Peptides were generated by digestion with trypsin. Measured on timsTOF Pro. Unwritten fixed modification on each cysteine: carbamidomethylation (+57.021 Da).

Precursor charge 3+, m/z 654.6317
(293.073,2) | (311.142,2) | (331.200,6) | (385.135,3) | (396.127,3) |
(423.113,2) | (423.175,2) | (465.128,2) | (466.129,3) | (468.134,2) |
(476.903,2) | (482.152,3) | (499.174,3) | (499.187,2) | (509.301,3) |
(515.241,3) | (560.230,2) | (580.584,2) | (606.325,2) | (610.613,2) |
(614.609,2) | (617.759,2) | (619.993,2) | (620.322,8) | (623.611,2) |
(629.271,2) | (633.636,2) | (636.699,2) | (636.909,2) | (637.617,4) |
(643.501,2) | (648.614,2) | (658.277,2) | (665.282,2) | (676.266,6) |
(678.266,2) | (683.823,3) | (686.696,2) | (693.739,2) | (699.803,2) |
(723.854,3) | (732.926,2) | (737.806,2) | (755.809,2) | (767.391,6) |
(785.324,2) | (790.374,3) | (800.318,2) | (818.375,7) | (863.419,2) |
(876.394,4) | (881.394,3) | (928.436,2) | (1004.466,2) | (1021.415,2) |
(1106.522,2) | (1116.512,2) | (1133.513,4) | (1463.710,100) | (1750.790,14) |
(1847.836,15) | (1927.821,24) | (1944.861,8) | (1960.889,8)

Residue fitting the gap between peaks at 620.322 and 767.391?
The gap is 147.069, which matches phenylalanine (F), residue mass 147.068.

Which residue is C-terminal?
K = lysine.

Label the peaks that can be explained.
y3 (331.20); int PDGD (385.14); b5-NH3 (482.15); b5 (499.17); y6 (620.32); y11^2+ (683.82); y12-NH3^2+ (723.85); y7 (767.39); y14^2+ (818.38); y12 (1463.71); y15 (1750.79); y16 (1847.84)

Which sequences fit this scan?
  NPDGDPRPWCFTTSPSK	firm